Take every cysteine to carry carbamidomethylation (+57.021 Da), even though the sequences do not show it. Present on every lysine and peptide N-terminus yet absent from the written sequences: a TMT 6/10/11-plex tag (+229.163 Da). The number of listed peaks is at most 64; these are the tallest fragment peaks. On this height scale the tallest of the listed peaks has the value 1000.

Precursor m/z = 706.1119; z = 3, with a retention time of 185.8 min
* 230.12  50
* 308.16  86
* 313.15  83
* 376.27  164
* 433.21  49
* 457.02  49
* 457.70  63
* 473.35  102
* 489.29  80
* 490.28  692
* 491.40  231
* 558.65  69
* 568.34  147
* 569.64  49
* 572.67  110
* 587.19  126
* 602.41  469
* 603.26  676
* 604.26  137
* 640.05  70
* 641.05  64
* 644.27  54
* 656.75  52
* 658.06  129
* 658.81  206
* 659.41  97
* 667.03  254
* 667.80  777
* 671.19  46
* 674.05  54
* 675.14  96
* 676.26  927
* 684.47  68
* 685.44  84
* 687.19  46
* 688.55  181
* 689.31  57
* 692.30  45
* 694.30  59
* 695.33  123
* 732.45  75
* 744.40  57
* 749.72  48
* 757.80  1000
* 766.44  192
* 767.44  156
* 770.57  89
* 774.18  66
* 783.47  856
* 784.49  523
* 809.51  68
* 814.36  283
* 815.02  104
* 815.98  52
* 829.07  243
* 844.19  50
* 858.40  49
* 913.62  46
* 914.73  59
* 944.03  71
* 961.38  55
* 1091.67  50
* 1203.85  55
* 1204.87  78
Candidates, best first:
  VIELVPPLLFYLNK - 99%
Mods: only the fixed ones; Elemental formula: C99[13C]8H172N18[15N]2O23; Theoretical neutral mass: 2115.3113 Da; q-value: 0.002; From protein: Uncharacterized protein (PAPYR_1825, A0ABQ8URD0); Protein positions: 400-413; Taxon: Paratrimastix pyriformis
Peak annotations: b(11)^2 (757.80); b(10)^2 (676.26); b(5) (783.47); y(9)^2 (667.80); y(2) (490.28); y(3) (603.26); b(5) iso1 (784.49); b(9)^2 (602.41); b(12)^2 (814.36); b(10)-18^2 (667.03); y(12)-18^2 (829.07); y(2) iso1 (491.40); y(4) (766.44); y(1) (376.27); y(3) iso1 (604.26); y(2)-17 (473.35); b(7)^2 (489.29); b(4) (684.47); b(9) (1203.85); y(5) (913.62)

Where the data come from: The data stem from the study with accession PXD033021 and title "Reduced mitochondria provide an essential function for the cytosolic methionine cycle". The material is from Paratrimastix pyriformis. The study maps the subcellular proteome of the free-living anaerobic flagellate Paratrimastix pyriformis, which has reduced mitochondria, using LOPIT. Differential centrifugation fractions were TMT-labelled, pooled into one multiplex and split into high-pH reversed-phase fractions, to assign proteins to organelles including those of one-carbon folate metabolism. Proteins were cut into peptides with trypsin. The mass spectrometer used was Orbitrap Fusion, with CID as the fragmentation method. Fragment m/z values are accurate only to about 0.5.